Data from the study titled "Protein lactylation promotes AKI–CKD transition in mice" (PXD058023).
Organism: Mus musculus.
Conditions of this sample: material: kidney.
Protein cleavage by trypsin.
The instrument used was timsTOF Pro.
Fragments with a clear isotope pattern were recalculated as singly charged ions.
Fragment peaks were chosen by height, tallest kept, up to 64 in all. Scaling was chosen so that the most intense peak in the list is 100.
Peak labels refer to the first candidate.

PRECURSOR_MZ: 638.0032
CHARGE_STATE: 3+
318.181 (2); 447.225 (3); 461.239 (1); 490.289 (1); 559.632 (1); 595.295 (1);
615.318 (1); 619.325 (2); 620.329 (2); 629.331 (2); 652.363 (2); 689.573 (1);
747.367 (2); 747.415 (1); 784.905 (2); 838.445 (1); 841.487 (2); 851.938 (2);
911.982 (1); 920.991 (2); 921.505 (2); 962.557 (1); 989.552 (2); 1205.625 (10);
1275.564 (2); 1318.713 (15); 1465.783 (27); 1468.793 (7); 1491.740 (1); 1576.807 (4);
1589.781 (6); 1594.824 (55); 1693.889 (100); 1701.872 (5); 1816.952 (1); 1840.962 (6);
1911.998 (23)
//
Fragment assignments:
ion	m/z
y3 +EK[+86.0368]K	490.289
y4 +E	619.325
y7 +EIK	989.552
y9 +TD	1205.625
y10 +L	1318.713
y11 +F	1465.783
y12 +E	1594.824
y13 +V	1693.889
y14 +F	1840.962
y14(2+)	920.991
b3 +AFV	318.181
b4 +E	447.225
y12-H2O	1576.807
y13-H2O(2+)	838.445
y14-H2O(2+)	911.982
precursor	1911.998
Likeliest peptide: AFVEFLTDEIKEEK[+86.0368]K
Probability: 85%
Mods: hydroxyisobutyrylation on K14
Intensity explained: 85%
Bond coverage: 9 of 14
Taxon: Mus musculus